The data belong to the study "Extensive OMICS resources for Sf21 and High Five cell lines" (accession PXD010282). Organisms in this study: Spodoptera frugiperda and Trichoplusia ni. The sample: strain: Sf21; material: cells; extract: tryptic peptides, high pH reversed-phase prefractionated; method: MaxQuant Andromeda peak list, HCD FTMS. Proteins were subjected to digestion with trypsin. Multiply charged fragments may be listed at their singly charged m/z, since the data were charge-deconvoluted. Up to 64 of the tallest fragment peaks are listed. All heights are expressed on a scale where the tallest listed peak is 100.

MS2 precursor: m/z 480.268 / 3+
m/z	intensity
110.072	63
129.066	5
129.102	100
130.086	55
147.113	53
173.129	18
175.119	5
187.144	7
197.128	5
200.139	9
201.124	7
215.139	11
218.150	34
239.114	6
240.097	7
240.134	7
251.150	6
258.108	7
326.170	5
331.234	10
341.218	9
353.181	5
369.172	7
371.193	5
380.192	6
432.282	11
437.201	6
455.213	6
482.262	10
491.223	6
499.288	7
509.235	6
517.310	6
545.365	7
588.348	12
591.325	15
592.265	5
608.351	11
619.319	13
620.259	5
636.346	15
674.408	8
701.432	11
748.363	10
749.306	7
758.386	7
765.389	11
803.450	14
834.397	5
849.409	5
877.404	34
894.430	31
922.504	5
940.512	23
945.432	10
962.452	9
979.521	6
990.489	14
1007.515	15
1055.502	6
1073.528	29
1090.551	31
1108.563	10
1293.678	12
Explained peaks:
| m/z | ion |
|---|---|
| 147.11 | y1 +K |
| 218.15 | y2 +A |
| 331.23 | y3 +L |
| 432.28 | y4 +T |
| 545.37 | y5 +L |
| 674.41 | y6 +E |
| 803.45 | y7 +E |
| 940.51 | y8 +H |
| 499.29 | b4 |
| 636.35 | b5 +H |
| 765.39 | b6 +E |
| 894.43 | b7 +E |
| 1007.52 | b8 +L |
| 1108.56 | b9 +T |
| 129.10 | y1-18 |
| 130.09 | y1-17 |
| 200.14 | y2-18 |
| 201.12 | y2-17 |
| 922.50 | y8-18 |
| 1293.68 | y11-17 |
| 240.13 | b2-17 |
| 482.26 | b4-17 |
| 619.32 | b5-17 |
| 748.36 | b6-17 |
| 877.40 | b7-17 |
| 990.49 | b8-17 |
| 1090.55 | b9-18 |
| 608.35 | a5 |
| 979.52 | a8 |
| 187.14 | int. LT-28 |
| 197.13 | int. LT-18 |
| 215.14 | int. LT |
| 240.10 | int. QE-18 |
| 251.15 | int. LH |
| 258.11 | int. QE |
| 353.18 | int. QEL-18 |
| 371.19 | int. QEL |
| 380.19 | int. ELH |
| 509.24 | int. ELHE |
| 110.07 | H immonium |
Shortlist: {"KQELHEELTLAK": "99%"}
Monoisotopic mass: 1437.7827 Da
Share of listed intensity explained: 77%
Bond coverage: 8 of 11
Protein match: Exosome RNA helicase MTR4 (LOC126911517, A0A2H1V9T2)
Protein positions: 813-824